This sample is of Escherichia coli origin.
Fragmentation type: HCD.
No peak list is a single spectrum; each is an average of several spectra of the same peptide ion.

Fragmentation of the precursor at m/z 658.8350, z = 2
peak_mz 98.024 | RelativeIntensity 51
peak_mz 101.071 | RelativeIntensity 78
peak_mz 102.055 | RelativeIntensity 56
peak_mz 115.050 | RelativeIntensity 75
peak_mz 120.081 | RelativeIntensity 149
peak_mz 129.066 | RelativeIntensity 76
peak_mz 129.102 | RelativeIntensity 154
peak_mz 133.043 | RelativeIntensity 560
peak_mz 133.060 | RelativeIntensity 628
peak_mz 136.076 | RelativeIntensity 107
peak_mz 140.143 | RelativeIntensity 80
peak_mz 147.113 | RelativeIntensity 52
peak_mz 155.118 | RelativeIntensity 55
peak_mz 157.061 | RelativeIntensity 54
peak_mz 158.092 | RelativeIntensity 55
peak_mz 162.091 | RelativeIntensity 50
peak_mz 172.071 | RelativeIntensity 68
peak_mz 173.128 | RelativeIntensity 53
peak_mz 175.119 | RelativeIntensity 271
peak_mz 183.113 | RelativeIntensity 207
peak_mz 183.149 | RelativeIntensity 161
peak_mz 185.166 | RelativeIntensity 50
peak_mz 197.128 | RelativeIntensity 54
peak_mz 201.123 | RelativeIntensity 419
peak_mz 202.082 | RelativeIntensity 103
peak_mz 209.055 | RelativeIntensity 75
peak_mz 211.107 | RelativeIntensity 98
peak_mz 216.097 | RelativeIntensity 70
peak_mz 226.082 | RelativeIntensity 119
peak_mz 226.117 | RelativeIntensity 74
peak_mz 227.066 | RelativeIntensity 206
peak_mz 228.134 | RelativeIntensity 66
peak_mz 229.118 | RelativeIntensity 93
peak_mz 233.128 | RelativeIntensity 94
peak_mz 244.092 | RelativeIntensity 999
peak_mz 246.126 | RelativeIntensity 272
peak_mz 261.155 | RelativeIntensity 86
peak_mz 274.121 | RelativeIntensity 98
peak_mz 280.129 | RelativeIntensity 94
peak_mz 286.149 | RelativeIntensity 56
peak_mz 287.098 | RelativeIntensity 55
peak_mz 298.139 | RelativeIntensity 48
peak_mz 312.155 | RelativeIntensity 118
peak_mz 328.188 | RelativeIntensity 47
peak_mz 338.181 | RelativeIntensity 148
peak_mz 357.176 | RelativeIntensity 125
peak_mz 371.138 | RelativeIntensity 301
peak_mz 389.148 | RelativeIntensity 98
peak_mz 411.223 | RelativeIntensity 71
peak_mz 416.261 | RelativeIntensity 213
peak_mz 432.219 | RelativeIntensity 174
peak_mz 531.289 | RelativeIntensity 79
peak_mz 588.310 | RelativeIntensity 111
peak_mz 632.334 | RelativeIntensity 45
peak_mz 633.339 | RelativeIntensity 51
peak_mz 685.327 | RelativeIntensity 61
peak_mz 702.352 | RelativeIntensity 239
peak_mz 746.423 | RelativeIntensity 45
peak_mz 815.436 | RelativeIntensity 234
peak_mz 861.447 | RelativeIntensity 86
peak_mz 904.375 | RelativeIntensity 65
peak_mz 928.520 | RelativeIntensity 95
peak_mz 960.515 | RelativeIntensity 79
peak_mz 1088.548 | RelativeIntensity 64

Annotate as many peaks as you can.
175.119 y1 +R | 416.261 y3 +LQ | 531.289 y4 +D | 588.310 y5 +G | 702.352 y6 +N | 815.436 y7 +L | 928.520 y8 +L | 1088.548 y9 +C[Carbamidomethyl] | 229.118 b2 +EV | 389.148 b3 +C[Carbamidomethyl] | 158.092 y1-NH3 | 286.149 y2-NH3 | 685.327 y6-NH3 | 211.107 b2-H2O | 371.138 b3-H2O | 102.055 a1 | 201.123 a2 | 287.098 internal-NGD | 357.176 internal-DLQ | 101.071 imm. Q | 133.043 imm. C(cam)

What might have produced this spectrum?
1. EVC[Carbamidomethyl]LLNGDLQR, 99%

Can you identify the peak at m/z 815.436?
The signal at m/z 815.436 is annotated y7: the last 7 residues (LNGDLQR), charge 1+.

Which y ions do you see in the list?
y1, y3, y4, y5, y6, y7, y8 and y9.

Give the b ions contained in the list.
b2 and b3.